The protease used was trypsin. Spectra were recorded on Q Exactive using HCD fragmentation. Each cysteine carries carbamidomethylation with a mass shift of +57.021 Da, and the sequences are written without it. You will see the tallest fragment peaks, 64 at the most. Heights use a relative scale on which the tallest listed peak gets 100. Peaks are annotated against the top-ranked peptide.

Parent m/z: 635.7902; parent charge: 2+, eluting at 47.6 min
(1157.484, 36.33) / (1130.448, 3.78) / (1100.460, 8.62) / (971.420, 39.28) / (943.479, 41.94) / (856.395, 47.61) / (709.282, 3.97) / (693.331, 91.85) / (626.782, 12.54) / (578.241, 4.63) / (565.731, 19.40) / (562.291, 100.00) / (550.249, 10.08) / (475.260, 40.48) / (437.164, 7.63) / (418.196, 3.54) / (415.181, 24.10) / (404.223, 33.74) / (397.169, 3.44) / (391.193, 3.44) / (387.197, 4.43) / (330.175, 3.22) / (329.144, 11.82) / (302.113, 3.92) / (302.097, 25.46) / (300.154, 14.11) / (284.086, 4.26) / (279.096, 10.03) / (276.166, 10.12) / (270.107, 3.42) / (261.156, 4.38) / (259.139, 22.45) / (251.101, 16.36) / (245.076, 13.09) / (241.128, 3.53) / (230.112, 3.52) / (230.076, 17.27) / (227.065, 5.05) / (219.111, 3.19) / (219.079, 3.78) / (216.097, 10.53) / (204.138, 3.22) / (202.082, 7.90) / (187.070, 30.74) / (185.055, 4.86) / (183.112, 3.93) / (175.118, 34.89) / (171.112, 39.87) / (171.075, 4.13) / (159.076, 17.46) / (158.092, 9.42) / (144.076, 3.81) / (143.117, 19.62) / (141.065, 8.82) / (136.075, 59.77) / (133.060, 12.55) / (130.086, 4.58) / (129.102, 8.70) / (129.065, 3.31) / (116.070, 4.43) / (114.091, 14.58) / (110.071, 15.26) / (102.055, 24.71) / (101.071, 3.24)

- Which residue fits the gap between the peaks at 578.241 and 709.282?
  Spacing 131.041 -> methionine (M), residue mass 131.040.

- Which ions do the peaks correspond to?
  101.071 = AG-CO internal, 102.055 = immonium E, 129.065 = AG internal, 136.075 = immonium Y, 141.065 = SA-H2O internal, 143.117 = a2, 158.092 = y1-NH3, 159.076 = SA internal, 171.112 = b2, 175.118 = y1, 187.070 = GE internal, 216.097 = SAG internal, 219.079 = MS internal, 227.065 = ED-H2O internal, 230.112 = GAT internal, 245.076 = ED internal, 251.101 = DY-CO internal, 259.139 = y2-NH3, 276.166 = y2, 279.096 = DY internal, 284.086 = GED-H2O internal, 300.154 = b3, 302.097 = GED internal, 330.175 = y3-NH3, 387.197 = y4-NH3, 397.169 = b4-H2O, 404.223 = y4, 415.181 = b4, 475.260 = y5, 550.249 = a5, 562.291 = y6, 578.241 = b5, 626.782 = p-H2O++, 693.331 = y7, 709.282 = b6, 856.395 = y8, 971.420 = y9, 1100.460 = y10, 1157.484 = y11

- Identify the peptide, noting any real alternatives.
  LGEDYMSAGATR, 99%

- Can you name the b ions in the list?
  b2, b3, b4, b5 and b6.